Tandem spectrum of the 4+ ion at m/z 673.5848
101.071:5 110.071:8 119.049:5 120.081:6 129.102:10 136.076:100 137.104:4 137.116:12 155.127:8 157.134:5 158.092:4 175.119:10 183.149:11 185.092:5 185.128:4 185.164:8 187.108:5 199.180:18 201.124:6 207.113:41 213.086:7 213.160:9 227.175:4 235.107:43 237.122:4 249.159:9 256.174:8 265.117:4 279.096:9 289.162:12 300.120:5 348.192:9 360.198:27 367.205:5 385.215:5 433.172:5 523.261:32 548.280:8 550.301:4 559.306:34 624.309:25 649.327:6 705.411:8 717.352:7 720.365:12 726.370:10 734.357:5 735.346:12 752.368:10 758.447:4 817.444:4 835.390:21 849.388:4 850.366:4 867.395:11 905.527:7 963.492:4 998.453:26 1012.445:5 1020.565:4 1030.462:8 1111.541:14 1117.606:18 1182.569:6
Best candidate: VLVHEGKQVMADSGPIYDQTYAGGR
Assignment confidence: 90%
Not ruled out: none in contention
Share of listed intensity explained: 55%
Backbone bonds with an ion: 10 of 24
From protein: Thrombospondin-2 (THBS2, P35442)
Location: 1125-1149
Organism: Homo sapiens
Neutral mass: 2690.310 Da
Stretches of unproven order: V1-L2, V3-G14, P15-I16
Peaks accounted for: 101.071 -> immonium Q; 110.071 -> immonium H; 136.076 -> immonium Y; 158.092 -> y1-NH3; 175.119 -> y1; 185.164 -> a2; 207.113 -> int(YA-CO); 213.160 -> b2; 235.107 -> int(YA); 237.122 -> int(TY-CO); 265.117 -> int(TY); 279.096 -> int(YD); 289.162 -> y3; 360.198 -> y4; 523.261 -> y5; 624.309 -> y6; 726.370 -> b14++; 734.357 -> y7-H2O; 735.346 -> y7-NH3; 752.368 -> y7; 849.388 -> y8-H2O; 850.366 -> y8-NH3; 867.395 -> y8; 1012.445 -> y9-H2O; 1030.462 -> y9

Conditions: Species: Homo sapiens. Sample details: material: breast tumour tissue (FFPE) spiked with super-SILAC mix. Digestion was done with trypsin. Fragment ions were generated by HCD.